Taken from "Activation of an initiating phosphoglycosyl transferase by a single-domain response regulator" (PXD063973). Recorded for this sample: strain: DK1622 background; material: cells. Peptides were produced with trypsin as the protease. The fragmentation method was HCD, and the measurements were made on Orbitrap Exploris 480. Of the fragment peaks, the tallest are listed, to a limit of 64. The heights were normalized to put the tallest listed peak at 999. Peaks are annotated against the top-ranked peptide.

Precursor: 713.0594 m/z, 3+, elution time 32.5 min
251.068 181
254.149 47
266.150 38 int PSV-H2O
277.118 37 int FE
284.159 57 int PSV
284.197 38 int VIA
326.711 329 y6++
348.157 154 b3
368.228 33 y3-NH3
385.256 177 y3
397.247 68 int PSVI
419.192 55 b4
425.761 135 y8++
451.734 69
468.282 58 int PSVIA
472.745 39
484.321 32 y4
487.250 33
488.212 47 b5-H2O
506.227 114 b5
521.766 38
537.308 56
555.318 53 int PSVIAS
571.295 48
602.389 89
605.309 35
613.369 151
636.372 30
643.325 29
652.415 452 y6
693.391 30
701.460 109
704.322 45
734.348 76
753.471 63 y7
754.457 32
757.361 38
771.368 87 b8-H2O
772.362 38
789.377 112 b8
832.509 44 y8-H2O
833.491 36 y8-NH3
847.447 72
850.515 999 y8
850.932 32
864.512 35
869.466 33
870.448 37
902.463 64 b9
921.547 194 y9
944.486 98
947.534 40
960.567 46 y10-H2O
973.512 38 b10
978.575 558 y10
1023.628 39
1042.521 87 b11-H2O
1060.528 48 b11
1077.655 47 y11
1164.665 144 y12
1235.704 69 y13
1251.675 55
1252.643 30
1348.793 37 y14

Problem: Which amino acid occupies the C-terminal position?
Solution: R, arginine.

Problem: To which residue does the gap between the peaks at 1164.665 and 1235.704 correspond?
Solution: Taking the difference yields 71.039, in agreement with alanine (A), residue mass 71.037.

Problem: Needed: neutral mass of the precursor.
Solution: Evaluating 3 × (m/z − 1.00728) gives 2136.156 Da.

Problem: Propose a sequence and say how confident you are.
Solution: AFEASPSVIASVGAPTPAVPLR
How sure: confident, 99%
Lower-ranked matches: none found